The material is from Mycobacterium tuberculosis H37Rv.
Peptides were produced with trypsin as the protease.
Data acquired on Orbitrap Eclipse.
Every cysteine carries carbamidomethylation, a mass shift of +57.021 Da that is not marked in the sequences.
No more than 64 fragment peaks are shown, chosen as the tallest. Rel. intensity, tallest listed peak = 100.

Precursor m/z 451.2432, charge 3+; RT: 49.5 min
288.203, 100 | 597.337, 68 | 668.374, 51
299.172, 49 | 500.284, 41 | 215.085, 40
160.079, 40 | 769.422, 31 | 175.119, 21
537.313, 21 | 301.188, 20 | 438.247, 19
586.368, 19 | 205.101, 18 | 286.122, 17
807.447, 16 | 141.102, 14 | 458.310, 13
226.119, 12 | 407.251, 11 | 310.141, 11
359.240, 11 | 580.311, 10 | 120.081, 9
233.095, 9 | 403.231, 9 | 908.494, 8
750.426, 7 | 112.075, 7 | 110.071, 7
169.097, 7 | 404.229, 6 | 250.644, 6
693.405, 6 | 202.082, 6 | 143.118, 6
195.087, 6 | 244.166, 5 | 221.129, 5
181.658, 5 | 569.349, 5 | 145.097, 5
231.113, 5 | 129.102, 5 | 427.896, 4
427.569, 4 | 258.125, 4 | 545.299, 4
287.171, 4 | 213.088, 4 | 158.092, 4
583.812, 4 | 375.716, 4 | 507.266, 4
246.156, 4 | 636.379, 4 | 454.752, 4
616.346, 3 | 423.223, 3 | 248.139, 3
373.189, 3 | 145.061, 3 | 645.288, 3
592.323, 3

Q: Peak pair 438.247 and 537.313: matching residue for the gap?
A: With a residue mass of 99.068, valine (V) matches the gap of 99.066.

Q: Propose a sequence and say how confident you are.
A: APQFTGGGVVHGPK, 0.99

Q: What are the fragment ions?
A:
mz,ion
110.07,immonium H
120.08,immonium F
129.10,y1-H2O
141.10,a2
169.10,b2
244.17,y2
301.19,y3
375.72,y8^2+
404.23,y9^2+
438.25,y4
454.75,y10^2+
537.31,y5
636.38,y6
693.41,y7
750.43,y8
807.45,y9
908.49,y10

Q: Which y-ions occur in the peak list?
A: y2, y3, y4, y5, y6, y7, y8, y9 and y10.

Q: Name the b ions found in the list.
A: b2.